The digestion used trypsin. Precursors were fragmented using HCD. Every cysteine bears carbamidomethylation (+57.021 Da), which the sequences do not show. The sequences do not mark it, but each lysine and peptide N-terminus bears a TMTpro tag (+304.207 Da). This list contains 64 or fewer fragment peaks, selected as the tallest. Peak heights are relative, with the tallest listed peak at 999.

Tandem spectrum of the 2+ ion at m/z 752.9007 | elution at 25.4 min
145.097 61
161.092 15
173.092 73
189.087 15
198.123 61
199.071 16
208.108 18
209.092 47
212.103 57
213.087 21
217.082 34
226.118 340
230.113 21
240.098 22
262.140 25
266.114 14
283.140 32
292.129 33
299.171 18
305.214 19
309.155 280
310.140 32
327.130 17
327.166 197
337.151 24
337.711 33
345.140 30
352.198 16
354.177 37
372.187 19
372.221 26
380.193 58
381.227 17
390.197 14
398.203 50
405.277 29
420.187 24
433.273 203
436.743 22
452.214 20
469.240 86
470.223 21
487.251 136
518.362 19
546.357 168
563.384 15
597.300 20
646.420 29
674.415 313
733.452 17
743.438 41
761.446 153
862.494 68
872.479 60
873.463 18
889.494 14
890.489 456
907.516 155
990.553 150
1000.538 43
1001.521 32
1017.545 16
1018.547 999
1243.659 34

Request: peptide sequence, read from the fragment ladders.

Precursor m/z 752.9007, charge 2+, neutral mass 1503.787 Da.

Start at 19.018 (water plus a proton) and follow the y series from the C-terminus:
y2 161.092: +142.074 = a gap consistent with A + A
y3 262.140: +101.048 = T
y4 390.197: +128.057 = Q
y5 487.251: +97.054 = P
Delta mass, final y ion to intact peptide (MH+): 1017.54 = a gap, left open

Reading the b ions from the N-terminus, with a proton (1.007) as the start:
b1 433.273: +432.266 = Q with the terminal +304.21
b2 546.357: +113.084 = L/I
b3 674.415: +128.058 = Q
b4 761.446: +87.031 = S
b5 890.489: +129.043 = E
b6 1018.547: +128.058 = Q
b8 1243.659: +225.112 = a gap (could be P + Q, in either order)
From the last b ion to the whole peptide (MH+, less water): 243.12 = a gap (could be R + S, in either order)

These steps get as far as QLQSEQPQT[142.074], leaving the gaps open. Leu and Ile weigh the same, so both are written L.

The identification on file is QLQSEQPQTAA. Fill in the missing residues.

Gap 142.074 -> AA (142.074)
Its calculated mass is 1503.785 Da, and the precursor gives 1503.787.

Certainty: near certain
Matched peaks: {"161.092": "y2", "262.140": "y3", "390.197": "y4", "487.251": "y5", "433.273": "b1", "546.357": "b2", "674.415": "b3", "761.446": "b4", "890.489": "b5", "1018.547": "b6", "1243.659": "b8", "372.187": "y4-H2O", "469.240": "y5-H2O", "470.223": "y5-NH3", "597.300": "y6-H2O", "743.438": "b4-H2O", "872.479": "b5-H2O", "873.463": "b5-NH3", "1000.538": "b6-H2O", "1001.521": "b6-NH3", "405.277": "a1", "518.362": "a2", "646.420": "a3", "733.452": "a4", "862.494": "a5", "990.553": "a6", "145.097": "internal TA-CO", "173.092": "internal TA", "189.087": "internal SE-CO", "198.123": "internal QP-CO", "199.071": "internal SE-H2O", "212.103": "internal QT-H2O", "217.082": "internal SE", "226.118": "internal QP", "230.113": "internal QT", "309.155": "internal PQT-H2O", "327.130": "internal QSE-H2O", "327.166": "internal PQT", "345.140": "internal QSE", "354.177": "internal QPQ", "398.203": "internal PQTA", "305.214": "cleaved tag"}